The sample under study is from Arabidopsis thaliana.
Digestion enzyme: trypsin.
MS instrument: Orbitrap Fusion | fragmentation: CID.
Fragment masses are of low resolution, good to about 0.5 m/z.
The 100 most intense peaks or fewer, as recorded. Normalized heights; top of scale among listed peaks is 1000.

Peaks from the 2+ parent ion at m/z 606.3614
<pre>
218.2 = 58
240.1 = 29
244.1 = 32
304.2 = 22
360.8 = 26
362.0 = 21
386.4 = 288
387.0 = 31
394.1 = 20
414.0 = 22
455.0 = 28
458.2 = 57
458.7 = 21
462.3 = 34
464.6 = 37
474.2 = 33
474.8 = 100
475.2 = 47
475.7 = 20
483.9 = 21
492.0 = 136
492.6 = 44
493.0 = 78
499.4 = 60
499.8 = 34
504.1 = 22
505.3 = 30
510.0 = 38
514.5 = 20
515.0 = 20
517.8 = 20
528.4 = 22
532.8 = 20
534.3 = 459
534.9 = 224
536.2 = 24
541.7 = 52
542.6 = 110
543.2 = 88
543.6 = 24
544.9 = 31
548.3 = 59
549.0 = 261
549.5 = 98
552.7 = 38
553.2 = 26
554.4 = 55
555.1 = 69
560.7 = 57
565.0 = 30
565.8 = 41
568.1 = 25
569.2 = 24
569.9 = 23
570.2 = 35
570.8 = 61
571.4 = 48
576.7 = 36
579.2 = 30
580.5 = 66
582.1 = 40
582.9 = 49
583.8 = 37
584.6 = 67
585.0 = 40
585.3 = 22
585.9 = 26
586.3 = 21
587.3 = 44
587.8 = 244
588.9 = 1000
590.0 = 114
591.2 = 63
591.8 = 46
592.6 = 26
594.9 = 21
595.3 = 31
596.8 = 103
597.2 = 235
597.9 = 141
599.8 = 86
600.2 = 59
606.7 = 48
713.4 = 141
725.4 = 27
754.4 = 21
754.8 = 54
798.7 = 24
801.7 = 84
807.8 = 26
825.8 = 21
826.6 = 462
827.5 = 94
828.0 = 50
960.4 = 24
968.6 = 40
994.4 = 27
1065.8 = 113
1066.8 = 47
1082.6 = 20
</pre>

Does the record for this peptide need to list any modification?
No.

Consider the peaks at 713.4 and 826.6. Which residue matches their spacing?
Here the gap is 113.2, a match for leucine or isoleucine (L/I) with its residue mass of 113.1.

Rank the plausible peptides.
1) SRVDAAIIPAAK (0.99)

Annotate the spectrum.
218.2 = y2 +AK, 386.4 = y4 +PA, 499.4 = y5 +I, 968.6 = y10, 244.1 = b2 +SR, 458.2 = b4 +VD, 713.4 = b7 +AAI, 826.6 = b8 +I, 1065.8 = b11 +PAA, 597.2 = p-H2O++, 827.5 = b8 isotope, 1066.8 = b11 isotope

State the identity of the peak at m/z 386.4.
The identity of the m/z 386.4 peak is y4: the last 4 residues (PAAK), charge 1+.

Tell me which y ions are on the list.
y2, y4, y5 and y10.

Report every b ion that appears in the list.
b2, b4, b7, b8 and b11.